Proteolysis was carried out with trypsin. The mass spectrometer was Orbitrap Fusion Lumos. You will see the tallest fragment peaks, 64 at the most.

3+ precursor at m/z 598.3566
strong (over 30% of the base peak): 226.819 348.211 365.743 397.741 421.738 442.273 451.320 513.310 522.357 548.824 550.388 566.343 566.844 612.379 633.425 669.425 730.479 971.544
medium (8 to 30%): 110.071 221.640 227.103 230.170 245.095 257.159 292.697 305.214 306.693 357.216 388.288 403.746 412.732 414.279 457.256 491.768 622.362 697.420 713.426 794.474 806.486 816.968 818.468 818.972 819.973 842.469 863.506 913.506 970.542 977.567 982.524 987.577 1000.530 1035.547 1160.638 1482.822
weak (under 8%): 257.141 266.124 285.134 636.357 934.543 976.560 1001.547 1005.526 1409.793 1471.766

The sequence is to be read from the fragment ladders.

Precursor at m/z 598.3566 and 3+, hence neutral mass 1792.048 Da.

y-ion ladder, read starting at the C-terminus, from H2O plus a proton (19.018):
y1 451.320: +432.302 = K(+304.21)
y2 522.357: +71.037 = A
y3 669.425: +147.068 = F
y4 806.486: +137.061 = H
y5 863.506: +57.020 = G
y6 934.543: +71.037 = A
y8 1160.638: +226.095 = perhaps E + P (order unknown)
Last y ion to MH+: 632.42 = a gap (residues unknown)

b ions read from the N-terminal end; the starting point is a proton (1.007):
b? 633.425: +632.418 = a gap (residues unknown)
b? 730.479: +97.054 = P
b? 987.577: +257.098 = perhaps A + W, or E + Q (order unknown)

b 730.479 plus y 934.543 differs from the neutral mass plus two protons by 129.04 = E

These steps get as far as [632.418 Da]PEAGHFAK[+304.2071], leaving the gaps open.

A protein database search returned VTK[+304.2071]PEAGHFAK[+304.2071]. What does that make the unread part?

632.418 Da is VTK[+304.2071], whose residues add up to 632.418.
Whole peptide: calculated 1792.049 Da, measured 1792.048.

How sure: 99%
Peak identities: immonium H = 110.071 | internal AGH = 266.124 | intact tag = 305.214 | b4++ = 365.743 | y4++ = 403.746 | y1 = 451.320 | y2 = 522.357 | b3 = 633.425 | b9++ = 636.357 | y3 = 669.425 | b4 = 730.479 | y4 = 806.486 | y5 = 863.506 | y6 = 934.543 | b7 = 987.577 | y8 = 1160.638